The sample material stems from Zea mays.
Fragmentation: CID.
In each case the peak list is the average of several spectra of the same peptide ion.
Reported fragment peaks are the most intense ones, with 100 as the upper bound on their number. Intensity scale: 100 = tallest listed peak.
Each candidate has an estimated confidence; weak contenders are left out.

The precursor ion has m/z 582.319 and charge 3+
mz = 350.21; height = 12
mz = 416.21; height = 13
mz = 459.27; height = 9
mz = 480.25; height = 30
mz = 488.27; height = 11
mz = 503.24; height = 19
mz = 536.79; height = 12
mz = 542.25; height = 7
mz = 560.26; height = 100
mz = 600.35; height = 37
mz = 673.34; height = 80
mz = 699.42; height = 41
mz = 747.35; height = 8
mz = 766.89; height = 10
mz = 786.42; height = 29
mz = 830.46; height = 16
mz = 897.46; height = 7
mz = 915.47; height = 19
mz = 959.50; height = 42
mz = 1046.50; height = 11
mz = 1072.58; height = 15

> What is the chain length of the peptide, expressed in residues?
16 amino acid residues.

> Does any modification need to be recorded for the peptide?
No modification to report.

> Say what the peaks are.
416.21 [y4+]; 503.24 [y5+]; 560.26 [y6+]; 673.34 [y7+]; 786.42 [y8+]; 915.47 [y9+]; 1046.50 [y10+]; 766.89 [y14++]; 350.21 [b3+]; 600.35 [b5+]; 699.42 [b6+]; 830.46 [b7+]; 959.50 [b8+]; 480.25 [b8++]; 1072.58 [b9+]; 536.79 [b9++]; 542.25 [y6-H2O+]; 897.46 [y9-H2O+]

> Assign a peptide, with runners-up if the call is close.
IVHHIVMELLGSGPDK (99%)

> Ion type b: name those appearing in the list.
b3, b5, b6, b7, b8 and b9.

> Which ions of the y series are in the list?
y4, y5, y6, y7, y8, y9, y10 and y14.